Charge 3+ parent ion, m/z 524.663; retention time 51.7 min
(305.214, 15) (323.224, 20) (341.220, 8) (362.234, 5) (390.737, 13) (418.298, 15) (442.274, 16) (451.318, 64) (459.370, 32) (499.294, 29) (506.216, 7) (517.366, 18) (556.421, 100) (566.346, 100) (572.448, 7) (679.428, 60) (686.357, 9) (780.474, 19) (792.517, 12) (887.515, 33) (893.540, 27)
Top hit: (tmtpro)-HGPLALIDK(tmtpro) (0.99)
Mods: a TMTpro tag on the N-terminus and a TMTpro tag on K9
Chemical formula: C60[13C]14H124N14[15N]4O18
Calculated mass: 1570.9692 Da
Explained intensity: 58%
Cleavages seen: 6 of 8
Source protein: Glutamine--fructose-6-phosphate aminotransferase [isomerizing] 2 (GFPT2, O94808)
Location: 578-586
Organism: Homo sapiens
What each peak is:
y1	451.318
y2	566.346
y3	679.428
y4	792.517
b1	442.274
b2	499.294
b5	780.474
b5²⁺	390.737
b6	893.540
cleaved tag	305.214

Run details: This one is from Homo sapiens. Sample conditions: run type: fraction series; extract: whole proteome (no phospho-enrichment); tmt channels: vehicle (DMSO) or ALK inhibitor (AL1), monoculture or coculture with fibroblasts, 4 replicates each; fraction: 21. The sample was digested using trypsin. Spectra from Q Exactive.